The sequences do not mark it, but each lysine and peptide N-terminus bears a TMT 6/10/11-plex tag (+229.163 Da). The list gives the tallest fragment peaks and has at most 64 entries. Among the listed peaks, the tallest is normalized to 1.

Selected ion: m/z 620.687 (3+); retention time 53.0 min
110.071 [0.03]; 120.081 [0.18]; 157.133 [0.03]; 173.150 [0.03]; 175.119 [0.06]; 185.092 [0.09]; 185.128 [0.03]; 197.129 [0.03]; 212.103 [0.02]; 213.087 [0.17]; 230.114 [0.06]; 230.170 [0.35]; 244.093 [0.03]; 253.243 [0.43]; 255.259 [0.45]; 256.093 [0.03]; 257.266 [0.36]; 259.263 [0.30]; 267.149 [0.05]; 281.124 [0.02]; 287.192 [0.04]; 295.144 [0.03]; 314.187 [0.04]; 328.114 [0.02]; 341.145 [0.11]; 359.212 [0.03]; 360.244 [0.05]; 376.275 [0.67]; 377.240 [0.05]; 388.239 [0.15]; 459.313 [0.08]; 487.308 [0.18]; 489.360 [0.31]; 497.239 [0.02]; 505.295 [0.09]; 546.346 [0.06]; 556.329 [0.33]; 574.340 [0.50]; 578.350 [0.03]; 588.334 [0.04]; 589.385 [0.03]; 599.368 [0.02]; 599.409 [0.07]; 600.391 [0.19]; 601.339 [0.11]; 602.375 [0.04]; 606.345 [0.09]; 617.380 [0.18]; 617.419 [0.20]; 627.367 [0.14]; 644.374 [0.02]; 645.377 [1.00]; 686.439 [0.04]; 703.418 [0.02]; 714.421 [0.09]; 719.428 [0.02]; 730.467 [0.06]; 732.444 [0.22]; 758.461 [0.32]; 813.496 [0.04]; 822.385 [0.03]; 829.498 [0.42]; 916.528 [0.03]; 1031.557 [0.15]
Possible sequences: {"GTVSALASDPDQLK": "99%"}
Mods: only the fixed ones | Calculated monoisotopic mass: 1859.0406 Da | Backbone bonds with an ion: 13 of 13 | Taxon: Pisum sativum | Observed mass: 1859.039 Da
What each peak is: 157.133 = int(AL-CO), 185.092 = int(DP-CO), 185.128 = int(AL), 213.087 = int(DP), 230.170 = cleaved tag, 244.093 = int(DQ), 287.192 = b1, 328.114 = int(DPD), 341.145 = int(PDQ), 360.244 = a2, 376.275 = y1, 388.239 = b2, 459.313 = a3, 487.308 = b3, 489.360 = y2, 546.346 = a4, 556.329 = b4-H2O, 574.340 = b4, 599.409 = y3-H2O, 600.391 = y3-NH3, 617.380 = a5, 617.419 = y3, 627.367 = b5-H2O, 645.377 = b5, 730.467 = a6, 732.444 = y4, 758.461 = b6, 829.498 = b7, 916.528 = b8, 1031.557 = b9

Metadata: The sample was sourced from Lathyrus oleraceus subsp. oleraceus. The sample: material: seed protein isolate. Proteins were subjected to digestion with trypsin. Acquisition instrument: Q Exactive.